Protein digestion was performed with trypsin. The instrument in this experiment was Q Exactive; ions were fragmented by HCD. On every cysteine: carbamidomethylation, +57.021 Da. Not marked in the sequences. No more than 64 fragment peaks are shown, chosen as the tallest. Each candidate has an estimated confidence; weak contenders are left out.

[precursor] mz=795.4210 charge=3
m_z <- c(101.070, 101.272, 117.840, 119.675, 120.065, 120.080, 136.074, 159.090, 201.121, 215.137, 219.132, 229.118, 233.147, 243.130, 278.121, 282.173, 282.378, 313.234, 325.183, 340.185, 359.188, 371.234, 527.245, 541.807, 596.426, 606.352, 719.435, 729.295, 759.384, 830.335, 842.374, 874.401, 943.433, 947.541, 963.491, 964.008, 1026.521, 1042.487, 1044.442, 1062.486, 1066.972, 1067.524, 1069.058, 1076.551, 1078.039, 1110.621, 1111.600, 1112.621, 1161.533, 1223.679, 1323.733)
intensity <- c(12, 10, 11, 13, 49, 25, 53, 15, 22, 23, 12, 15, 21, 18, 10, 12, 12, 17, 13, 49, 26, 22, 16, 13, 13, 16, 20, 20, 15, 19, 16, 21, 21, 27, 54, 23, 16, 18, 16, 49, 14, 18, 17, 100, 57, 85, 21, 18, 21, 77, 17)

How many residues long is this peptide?
Peptide length = 21 residues.

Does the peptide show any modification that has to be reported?
Negative.

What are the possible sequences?
1. ELLLHLIDYLVTSDGKDPEIT (near certain, 99%)

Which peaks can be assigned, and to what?
120.07 y1 | 136.07 imm Y | 201.12 int(VT) | 215.14 a2 | 229.12 int(ID) | 233.15 y2 | 243.13 b2 | 340.19 int(PEI) | 606.35 b5 | 719.44 b6 | 759.38 y7 | 874.40 y8 | 943.43 y9-H2O | 947.54 b8 | 963.49 b17^2+ | 1062.49 y10 | 1067.52 b19-H2O^2+ | 1076.55 b19^2+ | 1110.62 b9 | 1161.53 y11 | 1223.68 b10

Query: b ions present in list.
b2, b5, b6, b8, b9, b10, b17 and b19.

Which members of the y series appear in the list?
y1, y2, y7, y8, y10 and y11.

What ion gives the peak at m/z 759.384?
For m/z 759.384, the assignment is y7: the last 7 residues (GKDPEIT), charge 1+.

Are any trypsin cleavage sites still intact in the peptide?
Missed cleavage count: 1; located after K16.